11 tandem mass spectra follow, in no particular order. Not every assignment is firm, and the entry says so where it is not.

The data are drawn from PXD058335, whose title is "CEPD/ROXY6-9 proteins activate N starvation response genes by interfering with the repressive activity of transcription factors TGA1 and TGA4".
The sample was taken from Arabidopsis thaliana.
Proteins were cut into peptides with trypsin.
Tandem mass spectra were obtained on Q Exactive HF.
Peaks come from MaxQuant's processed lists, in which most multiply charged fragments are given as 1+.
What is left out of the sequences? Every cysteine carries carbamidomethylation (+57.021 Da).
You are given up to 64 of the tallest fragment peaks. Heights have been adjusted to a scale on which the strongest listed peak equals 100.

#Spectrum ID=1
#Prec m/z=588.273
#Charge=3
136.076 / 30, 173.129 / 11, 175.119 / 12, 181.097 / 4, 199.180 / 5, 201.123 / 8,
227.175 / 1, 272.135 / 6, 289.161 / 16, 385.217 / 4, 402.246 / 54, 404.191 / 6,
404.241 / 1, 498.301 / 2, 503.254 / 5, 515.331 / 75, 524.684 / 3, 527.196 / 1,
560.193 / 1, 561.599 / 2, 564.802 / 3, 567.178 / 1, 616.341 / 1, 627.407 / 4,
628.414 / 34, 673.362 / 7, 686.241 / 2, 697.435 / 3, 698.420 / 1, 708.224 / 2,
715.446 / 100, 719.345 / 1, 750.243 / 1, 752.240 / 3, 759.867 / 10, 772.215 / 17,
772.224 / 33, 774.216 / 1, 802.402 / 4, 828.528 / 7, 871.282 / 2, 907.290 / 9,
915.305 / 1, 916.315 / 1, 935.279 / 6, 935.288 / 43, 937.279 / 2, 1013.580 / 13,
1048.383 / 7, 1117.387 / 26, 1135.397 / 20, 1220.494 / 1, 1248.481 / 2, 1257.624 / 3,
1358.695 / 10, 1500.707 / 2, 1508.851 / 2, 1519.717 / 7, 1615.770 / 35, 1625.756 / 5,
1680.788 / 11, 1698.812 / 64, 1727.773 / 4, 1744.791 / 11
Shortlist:
1. M[Oxidation]PCTEDYLSLILNR with a sodium ion in place of a proton (+21.982 Da); the site is not settled (prob. 90%)
Fragment annotation: y1 +R = 175.12 | y2 +N = 289.16 | y3 +L = 402.25 | y4 +I = 515.33 | y5 +L = 628.41 | y6 +S = 715.45 | y7 +L = 828.53 | y9 2+ +D[Cation:Na]Y = 564.80 | y11 +TE = 1358.70 | y12 2+ +C = 759.87 | y13 +P = 1615.77 | b6 = 772.22 | b7 +Y = 935.29 | b8 +L = 1048.38 | b9 +S = 1135.40 | b10 +L = 1248.48 | y2-NH3 = 272.14 | y3-NH3 = 385.22 | y4-NH3 = 498.30 | y6-H2O = 697.44 | y6-NH3 = 698.42 | y12-H2O = 1500.71 | b2-CH4SO = 181.10 | b6-CH4SO = 708.22 | b9-H2O = 1117.39 | a7 = 907.29 | a10 = 1220.49 | int(LS-CO) = 173.13 | int(LI-CO) = 199.18 | int(LS) = 201.12 | int(LI) = 227.18 | Imm-Y = 136.08

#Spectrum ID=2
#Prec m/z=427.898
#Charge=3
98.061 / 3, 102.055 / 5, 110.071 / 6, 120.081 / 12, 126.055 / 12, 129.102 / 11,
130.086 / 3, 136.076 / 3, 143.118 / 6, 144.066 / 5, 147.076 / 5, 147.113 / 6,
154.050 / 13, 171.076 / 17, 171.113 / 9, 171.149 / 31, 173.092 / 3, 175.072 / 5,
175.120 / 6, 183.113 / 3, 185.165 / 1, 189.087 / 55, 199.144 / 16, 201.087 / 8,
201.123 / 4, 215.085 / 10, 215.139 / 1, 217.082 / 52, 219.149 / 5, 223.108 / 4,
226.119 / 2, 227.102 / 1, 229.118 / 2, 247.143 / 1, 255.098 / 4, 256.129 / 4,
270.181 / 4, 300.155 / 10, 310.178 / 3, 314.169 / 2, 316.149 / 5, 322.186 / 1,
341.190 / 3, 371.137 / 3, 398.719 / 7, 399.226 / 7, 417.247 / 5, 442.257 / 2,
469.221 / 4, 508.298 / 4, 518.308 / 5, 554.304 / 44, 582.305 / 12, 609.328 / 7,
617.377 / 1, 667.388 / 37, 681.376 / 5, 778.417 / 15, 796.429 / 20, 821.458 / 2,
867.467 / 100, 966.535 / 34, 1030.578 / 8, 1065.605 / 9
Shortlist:
1. SEVVAEIHT[Formyl]LR (prob. 90%)
Fragment annotation: y1 +R = 175.12 | y3 +T[Formyl]L = 417.25 | y4 +H = 554.30 | y5 +I = 667.39 | y6 +E = 796.43 | y6 2+ = 398.72 | y7 +A = 867.47 | y8 +V = 966.54 | y9 +V = 1065.61 | b2 +SE = 217.08 | b3 +V = 316.15 | y6-H2O = 778.42 | a2 = 189.09 | int(VA-CO) = 143.12 | int(VA) = 171.11 | int(VV-CO) = 171.15 | int(AE-CO) = 173.09 | int(VV) = 199.14 | int(AE) = 201.09 | int(EV-CO) = 201.12 | int(EV) = 229.12 | int(VVA) = 270.18 | int(VAE) = 300.16 | int(AEI) = 314.17 | int(EVVA) = 399.23 | Imm-E = 102.06 | Imm-H = 110.07

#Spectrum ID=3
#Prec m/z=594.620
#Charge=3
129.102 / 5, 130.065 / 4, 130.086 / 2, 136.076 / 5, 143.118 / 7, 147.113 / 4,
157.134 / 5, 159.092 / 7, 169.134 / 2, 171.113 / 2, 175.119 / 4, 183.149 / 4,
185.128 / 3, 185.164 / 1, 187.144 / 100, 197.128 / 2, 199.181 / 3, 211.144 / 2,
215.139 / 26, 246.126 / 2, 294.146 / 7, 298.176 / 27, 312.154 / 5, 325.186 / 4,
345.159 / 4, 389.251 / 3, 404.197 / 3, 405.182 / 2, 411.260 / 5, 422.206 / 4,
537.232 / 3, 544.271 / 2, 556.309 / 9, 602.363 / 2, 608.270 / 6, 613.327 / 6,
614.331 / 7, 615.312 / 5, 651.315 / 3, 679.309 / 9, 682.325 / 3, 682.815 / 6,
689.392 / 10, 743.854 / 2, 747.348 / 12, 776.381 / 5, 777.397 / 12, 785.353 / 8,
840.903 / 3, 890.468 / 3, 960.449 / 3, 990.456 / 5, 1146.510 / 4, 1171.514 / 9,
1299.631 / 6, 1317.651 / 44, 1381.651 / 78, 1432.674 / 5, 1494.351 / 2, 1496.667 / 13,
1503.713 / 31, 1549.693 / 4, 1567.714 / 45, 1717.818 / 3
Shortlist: unknown

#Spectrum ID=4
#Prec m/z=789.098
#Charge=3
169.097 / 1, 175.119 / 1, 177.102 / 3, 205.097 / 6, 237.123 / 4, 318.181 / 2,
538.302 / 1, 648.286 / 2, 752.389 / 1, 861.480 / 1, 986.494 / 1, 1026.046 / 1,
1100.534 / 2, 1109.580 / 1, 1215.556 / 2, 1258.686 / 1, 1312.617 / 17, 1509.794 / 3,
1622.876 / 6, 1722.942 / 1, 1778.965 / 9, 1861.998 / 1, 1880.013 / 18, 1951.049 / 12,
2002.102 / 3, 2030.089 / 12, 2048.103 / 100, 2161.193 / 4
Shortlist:
1. GFLPATGVLNHYRPVAVS[Formyl]PSVR (prob. 20%)
2. GFLPATGVLNHYRPVAVSPS[Formyl]VR (prob. 20%)
3. something else (prob. 60%)
Fragment annotation under the best match: y1 +R = 175.12 | y11 = 1258.69 | y13 +NH = 1509.79 | y15 2+ +VL = 861.48 | y16 +G = 1778.97 | y17 +T = 1880.01 | y18 +A = 1951.05 | y19 +P = 2048.10 | y20 +L = 2161.19 | b2 +GF = 205.10 | b3 +L = 318.18 | b15 = 1622.88 | y17-H2O = 1862.00 | y19-H2O = 2030.09 | a2 = 177.10 | int(PA) = 169.10

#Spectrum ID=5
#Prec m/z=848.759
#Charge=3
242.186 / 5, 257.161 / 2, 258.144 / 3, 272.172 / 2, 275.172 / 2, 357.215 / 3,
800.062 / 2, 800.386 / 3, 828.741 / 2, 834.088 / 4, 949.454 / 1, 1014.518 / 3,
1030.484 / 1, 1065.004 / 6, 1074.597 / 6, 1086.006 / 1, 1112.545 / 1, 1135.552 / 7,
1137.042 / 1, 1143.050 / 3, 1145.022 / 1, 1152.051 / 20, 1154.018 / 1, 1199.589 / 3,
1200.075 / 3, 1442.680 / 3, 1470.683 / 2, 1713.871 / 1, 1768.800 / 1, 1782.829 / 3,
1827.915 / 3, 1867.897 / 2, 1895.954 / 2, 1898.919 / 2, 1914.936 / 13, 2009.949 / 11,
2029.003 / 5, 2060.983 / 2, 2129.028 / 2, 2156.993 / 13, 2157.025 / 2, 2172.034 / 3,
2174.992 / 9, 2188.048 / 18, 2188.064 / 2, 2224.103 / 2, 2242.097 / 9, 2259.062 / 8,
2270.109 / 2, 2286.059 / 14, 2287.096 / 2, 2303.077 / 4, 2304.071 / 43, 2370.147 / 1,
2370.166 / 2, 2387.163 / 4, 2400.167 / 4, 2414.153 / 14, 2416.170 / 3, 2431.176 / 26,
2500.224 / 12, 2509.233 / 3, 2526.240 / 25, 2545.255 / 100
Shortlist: unassigned

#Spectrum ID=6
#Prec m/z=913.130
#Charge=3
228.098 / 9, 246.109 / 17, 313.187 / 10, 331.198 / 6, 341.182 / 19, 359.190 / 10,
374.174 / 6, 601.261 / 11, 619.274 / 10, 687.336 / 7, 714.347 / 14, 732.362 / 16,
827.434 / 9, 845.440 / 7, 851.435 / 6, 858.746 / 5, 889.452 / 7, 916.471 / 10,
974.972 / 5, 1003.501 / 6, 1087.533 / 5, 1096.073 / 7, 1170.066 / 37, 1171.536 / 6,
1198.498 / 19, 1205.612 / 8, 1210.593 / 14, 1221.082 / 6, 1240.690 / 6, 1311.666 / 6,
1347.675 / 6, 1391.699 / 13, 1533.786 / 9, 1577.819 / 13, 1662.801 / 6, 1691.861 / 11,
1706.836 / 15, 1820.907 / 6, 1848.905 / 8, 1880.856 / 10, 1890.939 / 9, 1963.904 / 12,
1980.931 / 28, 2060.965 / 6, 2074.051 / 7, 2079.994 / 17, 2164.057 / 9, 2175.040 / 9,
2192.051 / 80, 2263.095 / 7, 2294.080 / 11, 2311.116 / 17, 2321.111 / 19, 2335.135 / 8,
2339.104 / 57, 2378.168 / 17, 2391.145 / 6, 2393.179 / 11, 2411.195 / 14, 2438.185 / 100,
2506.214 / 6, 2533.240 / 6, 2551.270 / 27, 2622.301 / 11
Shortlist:
1. SGTIMELLAEDGKPVSVDTPLFVIAP with a potassium ion in place of a proton (+37.956 Da); the site is not settled (prob. 90%)
Fragment annotation: y19 2+ = 1003.50 | b3 +SGT = 246.11 | b4 +I = 359.19 | b6 +ME = 619.27 | b7 +L = 732.36 | b8 +L = 845.44 | b9 +A = 916.47 | b11 +ED[Cation:K] = 1198.50 | b18 = 1880.86 | b21 +TPL = 2192.05 | b22 +F = 2339.10 | b22 2+ = 1170.07 | b23 +V = 2438.19 | b24 +I = 2551.27 | b25 +A = 2622.30 | b25 2+ = 1311.67 | b3-H2O = 228.10 | b4-H2O = 341.18 | b6-H2O = 601.26 | b7-H2O = 714.35 | b8-H2O = 827.43 | b19-H2O = 1963.90 | b20-H2O = 2060.97 | b21-NH3 = 2175.04 | b21-H2O 2+ = 1087.53 | b22-H2O = 2321.11 | b23-H2O 2+ = 1210.59 | b24-H2O = 2533.24 | a4 = 331.20 | a21 = 2164.06 | a22 = 2311.12 | int(IME) = 374.17

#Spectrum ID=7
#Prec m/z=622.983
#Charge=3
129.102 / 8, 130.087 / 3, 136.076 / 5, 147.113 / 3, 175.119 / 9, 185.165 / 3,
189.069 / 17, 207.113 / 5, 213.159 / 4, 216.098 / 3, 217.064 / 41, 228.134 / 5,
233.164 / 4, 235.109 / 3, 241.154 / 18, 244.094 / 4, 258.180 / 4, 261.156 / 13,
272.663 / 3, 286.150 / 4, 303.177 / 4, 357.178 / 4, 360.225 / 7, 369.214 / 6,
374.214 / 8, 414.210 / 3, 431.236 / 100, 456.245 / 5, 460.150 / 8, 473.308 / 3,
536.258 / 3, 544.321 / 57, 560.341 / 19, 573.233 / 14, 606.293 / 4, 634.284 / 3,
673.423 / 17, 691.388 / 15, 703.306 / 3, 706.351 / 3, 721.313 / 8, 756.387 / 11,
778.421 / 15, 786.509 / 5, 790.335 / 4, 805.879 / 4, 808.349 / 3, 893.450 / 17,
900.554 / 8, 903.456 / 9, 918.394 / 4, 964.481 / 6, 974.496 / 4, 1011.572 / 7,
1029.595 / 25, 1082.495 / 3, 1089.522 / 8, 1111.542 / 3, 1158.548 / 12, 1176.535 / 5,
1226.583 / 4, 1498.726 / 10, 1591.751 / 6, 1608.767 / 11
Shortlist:
1. [Formyl]-IVQSGKDFADSFLGAQR (prob. 85%)
2. something else (prob. 15%)
Fragment annotation: y1 +R = 175.12 | y2 +Q = 303.18 | y3 +A = 374.21 | y4 +G = 431.24 | y5 +L = 544.32 | y5 2+ = 272.66 | y6 +F = 691.39 | y7 +S = 778.42 | y8 +D = 893.45 | y9 +A = 964.48 | y10 +F = 1111.54 | y11 +D = 1226.58 | y13 2+ +GK = 706.35 | y14 +S = 1498.73 | b2 +[Formyl]-IV = 241.15 | b3 +Q = 369.21 | b4 +S = 456.25 | b7 +GKD = 756.39 | b8 +F = 903.46 | b9 +A = 974.50 | b10 +D = 1089.52 | y2-NH3 = 286.15 | y4-NH3 = 414.21 | y15-H2O = 1608.77 | b10-H2O 2+ = 536.26 | b11-H2O = 1158.55 | a2 = 213.16 | int(SF-CO) = 207.11 | int(QS) = 216.10 | int(VQ) = 228.13 | int(SF) = 235.11

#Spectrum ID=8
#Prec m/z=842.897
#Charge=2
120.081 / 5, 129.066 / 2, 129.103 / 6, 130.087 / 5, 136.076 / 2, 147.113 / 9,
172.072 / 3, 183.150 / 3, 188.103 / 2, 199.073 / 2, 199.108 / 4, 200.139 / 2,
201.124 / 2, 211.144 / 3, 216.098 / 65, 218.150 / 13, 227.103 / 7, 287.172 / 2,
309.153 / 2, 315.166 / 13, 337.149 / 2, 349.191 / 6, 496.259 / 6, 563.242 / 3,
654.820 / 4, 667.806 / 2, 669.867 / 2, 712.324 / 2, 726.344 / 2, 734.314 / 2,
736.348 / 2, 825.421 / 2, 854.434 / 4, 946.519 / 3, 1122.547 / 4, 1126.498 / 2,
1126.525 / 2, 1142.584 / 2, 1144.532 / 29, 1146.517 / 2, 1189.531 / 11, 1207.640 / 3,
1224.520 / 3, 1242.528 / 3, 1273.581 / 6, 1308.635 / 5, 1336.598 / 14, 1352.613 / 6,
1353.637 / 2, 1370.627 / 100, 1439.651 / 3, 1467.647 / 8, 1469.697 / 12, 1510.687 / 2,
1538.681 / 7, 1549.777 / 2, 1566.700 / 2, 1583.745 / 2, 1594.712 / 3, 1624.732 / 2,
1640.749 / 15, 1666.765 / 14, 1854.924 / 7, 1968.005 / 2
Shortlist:
1. TNVPEPAELSEFMAK + a sodium ion in place of a proton (+21.982 Da) (site open) (prob. 90%)
Fragment annotation: y1 +K = 147.11 | y2 +A = 218.15 | y3 +M = 349.19 | y4 +F = 496.26 | y7 +LSE = 825.42 | y10 +PAE[Cation:Na] = 1144.53 | y11 +E = 1273.58 | y12 +P = 1370.63 | y13 +V = 1469.70 | y14 +N = 1583.75 | b2 +TN = 216.10 | b3 +V = 315.17 | b11 = 1189.53 | b12 +F = 1336.60 | b13 +M = 1467.65 | b14 +A = 1538.68 | y1-H2O = 129.10 | y1-NH3 = 130.09 | y2-H2O = 200.14 | y2-NH3 = 201.12 | y10-H2O = 1126.53 | y12-H2O = 1352.61 | y13-H2O 2+ = 726.34 | y14-NH3 = 1566.70 | b2-NH3 = 199.07 | a2 = 188.10 | a3 = 287.17 | a13 = 1439.65 | a14 = 1510.69 | int(PE-CO) = 199.11 | int(PE) = 227.10 | Imm-F = 120.08

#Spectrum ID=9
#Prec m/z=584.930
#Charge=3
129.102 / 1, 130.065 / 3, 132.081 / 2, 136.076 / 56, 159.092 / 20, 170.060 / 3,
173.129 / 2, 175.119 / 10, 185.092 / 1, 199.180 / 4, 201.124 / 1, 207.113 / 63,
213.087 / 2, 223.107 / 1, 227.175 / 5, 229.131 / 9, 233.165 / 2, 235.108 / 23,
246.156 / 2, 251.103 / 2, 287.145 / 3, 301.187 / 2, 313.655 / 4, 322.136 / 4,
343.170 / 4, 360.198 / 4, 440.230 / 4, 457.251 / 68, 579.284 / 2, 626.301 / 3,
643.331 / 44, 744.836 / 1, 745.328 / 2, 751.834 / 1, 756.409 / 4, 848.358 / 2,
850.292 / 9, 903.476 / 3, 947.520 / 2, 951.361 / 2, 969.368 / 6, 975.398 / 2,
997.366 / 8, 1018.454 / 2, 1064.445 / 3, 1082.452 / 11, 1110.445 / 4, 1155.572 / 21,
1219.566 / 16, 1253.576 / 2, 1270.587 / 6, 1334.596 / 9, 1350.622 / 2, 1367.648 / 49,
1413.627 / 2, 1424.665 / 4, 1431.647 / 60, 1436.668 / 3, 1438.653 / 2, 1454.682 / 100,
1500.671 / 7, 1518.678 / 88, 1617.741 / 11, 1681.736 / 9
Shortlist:
1. AYSPDFM[Oxidation]FIWPNAR with a sodium ion in place of a proton (+21.982 Da) (unlocalised) (prob. 90%)
Fragment annotation: y1 +R = 175.12 | y2 +A = 246.16 | y3 +N = 360.20 | y4 +P = 457.25 | y4 2+ = 229.13 | y5 +W = 643.33 | y6 +I = 756.41 | y7 +F = 903.48 | y10 +D[Cation:Na]FM[Oxidation] = 1334.60 | y11 +P = 1431.65 | y12 +S = 1518.68 | y13 +Y = 1681.74 | b2 +AY = 235.11 | b3 +S = 322.14 | b7 = 850.29 | b8 +F = 997.37 | b9 +I = 1110.45 | y3-NH3 = 343.17 | y4-NH3 = 440.23 | y5-NH3 = 626.30 | y5-NH3 2+ = 313.66 | y11-CH4SO = 1367.65 | y11-H2O = 1413.63 | y12-CH4SO = 1454.68 | y12-H2O = 1500.67 | y13-CH4SO = 1617.74 | a2 = 207.11 | int(SP) = 185.09 | int(YS-CO) = 223.11 | int(YS) = 251.10 | Imm-Y = 136.08 | Imm-W = 159.09

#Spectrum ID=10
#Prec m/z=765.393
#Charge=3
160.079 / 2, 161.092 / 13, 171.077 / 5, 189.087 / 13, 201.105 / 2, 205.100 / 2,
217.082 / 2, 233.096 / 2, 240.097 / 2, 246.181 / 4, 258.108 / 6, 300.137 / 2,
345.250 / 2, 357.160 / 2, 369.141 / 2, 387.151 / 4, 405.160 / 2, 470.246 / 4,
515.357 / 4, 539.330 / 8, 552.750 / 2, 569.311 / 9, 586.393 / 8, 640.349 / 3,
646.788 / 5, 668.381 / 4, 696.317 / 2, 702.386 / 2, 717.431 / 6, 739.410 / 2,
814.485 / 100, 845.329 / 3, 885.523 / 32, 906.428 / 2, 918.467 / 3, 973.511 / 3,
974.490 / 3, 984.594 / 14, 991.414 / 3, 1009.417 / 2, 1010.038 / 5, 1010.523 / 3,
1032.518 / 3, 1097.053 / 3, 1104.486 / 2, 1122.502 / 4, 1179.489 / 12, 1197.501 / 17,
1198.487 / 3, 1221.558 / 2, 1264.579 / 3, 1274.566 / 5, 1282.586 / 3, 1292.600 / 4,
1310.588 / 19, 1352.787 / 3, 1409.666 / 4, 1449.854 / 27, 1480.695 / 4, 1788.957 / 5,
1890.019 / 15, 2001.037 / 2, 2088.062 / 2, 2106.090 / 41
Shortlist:
1. TSSETS[Formyl]SHPPGTIVAPMAGLVVK (prob. 40%)
2. TSSETSS[Formyl]HPPGTIVAPMAGLVVK (prob. 40%)
3. TSSET[Formyl]SSHPPGTIVAPMAGLVVK (prob. 10%)
Fragment annotation under the best match: y2 +VK = 246.18 | y3 +V = 345.25 | y5 +GL = 515.36 | y6 +A = 586.39 | y7 +M = 717.43 | y8 +P = 814.49 | y9 +A = 885.52 | y10 +V = 984.59 | y14 = 1352.79 | y15 +P = 1449.85 | y18 +S[Formyl]SH = 1788.96 | y19 +T = 1890.02 | y20 2+ +E = 1010.04 | y21 +S = 2106.09 | y22 2+ +S = 1097.05 | b2 +TS = 189.09 | b4 +SE = 405.16 | b8 = 845.33 | b12 = 1197.50 | b13 +I = 1310.59 | b14 +V = 1409.67 | b15 +A = 1480.70 | y14-NH3 2+ = 668.38 | y20-H2O = 2001.04 | y21-H2O = 2088.06 | b2-H2O = 171.08 | b3-H2O = 258.11 | b4-H2O = 387.15 | b12-H2O = 1179.49 | b13-H2O 2+ = 646.79 | b14-H2O 2+ = 696.32 | a2 = 161.09 | a13 = 1282.59 | int(SE) = 217.08 | int(APM) = 300.14 | int(PMAG) = 357.16 | int(PMAGL) = 470.25 | int(PMAGLV) = 569.31

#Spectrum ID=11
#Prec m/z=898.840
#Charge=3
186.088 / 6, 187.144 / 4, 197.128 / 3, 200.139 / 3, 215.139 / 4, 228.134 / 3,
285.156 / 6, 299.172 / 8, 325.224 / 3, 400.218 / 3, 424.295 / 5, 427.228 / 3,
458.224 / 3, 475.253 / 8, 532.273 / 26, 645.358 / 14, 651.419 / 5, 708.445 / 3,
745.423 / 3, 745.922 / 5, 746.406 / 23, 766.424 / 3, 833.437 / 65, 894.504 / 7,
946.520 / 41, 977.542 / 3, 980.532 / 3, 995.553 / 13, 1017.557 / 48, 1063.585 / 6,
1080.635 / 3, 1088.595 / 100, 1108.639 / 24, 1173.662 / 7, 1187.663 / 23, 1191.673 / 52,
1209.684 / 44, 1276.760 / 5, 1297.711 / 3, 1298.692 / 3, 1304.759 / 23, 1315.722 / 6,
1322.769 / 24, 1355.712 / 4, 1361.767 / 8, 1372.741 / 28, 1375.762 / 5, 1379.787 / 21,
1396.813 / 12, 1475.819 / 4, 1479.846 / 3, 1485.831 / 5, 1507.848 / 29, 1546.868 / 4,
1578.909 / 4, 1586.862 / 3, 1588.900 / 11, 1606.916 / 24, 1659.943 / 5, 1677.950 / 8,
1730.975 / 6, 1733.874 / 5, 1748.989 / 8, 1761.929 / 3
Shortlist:
1. KPVVNLGGETLTIGQVAAISTIGNS[Formyl]VK (prob. 85%)
2. something else (prob. 15%)
Fragment annotation: y4 = 475.25 | y5 +G = 532.27 | y6 +I = 645.36 | y7 +T = 746.41 | y8 +S = 833.44 | y9 +I = 946.52 | y10 +A = 1017.56 | y11 +A = 1088.60 | y12 +V = 1187.66 | y13 +Q = 1315.72 | y14 +G = 1372.74 | y15 +I = 1485.83 | y16 +T = 1586.86 | b3 +KPV = 325.22 | b4 +V = 424.30 | b6 +NL = 651.42 | b7 +G = 708.45 | b9 +GE = 894.50 | b10 +T = 995.55 | b11 +L = 1108.64 | b12 +T = 1209.68 | b13 +I = 1322.77 | b14 +G = 1379.79 | b15 +Q = 1507.85 | b16 +V = 1606.92 | b17 +A = 1677.95 | b18 +A = 1748.99 | y4-NH3 = 458.22 | y13-H2O = 1297.71 | y13-NH3 = 1298.69 | y14-NH3 = 1355.71 | b10-H2O = 977.54 | b12-H2O = 1191.67 | b13-H2O = 1304.76 | b14-H2O = 1361.77 | b15-H2O 2+ = 745.42 | b15-NH3 2+ = 745.92 | b16-H2O = 1588.90 | b17-H2O = 1659.94 | b18-H2O = 1730.98 | a11 = 1080.64 | a15 = 1479.85 | int(GQ) = 186.09 | int(TL-CO) = 187.14 | int(PV) = 197.13 | int(NL-CO) = 200.14 | int(TL) = 215.14 | int(NL) = 228.13 | int(NLG) = 285.16 | int(IGQ) = 299.17 | int(TIGQ) = 400.22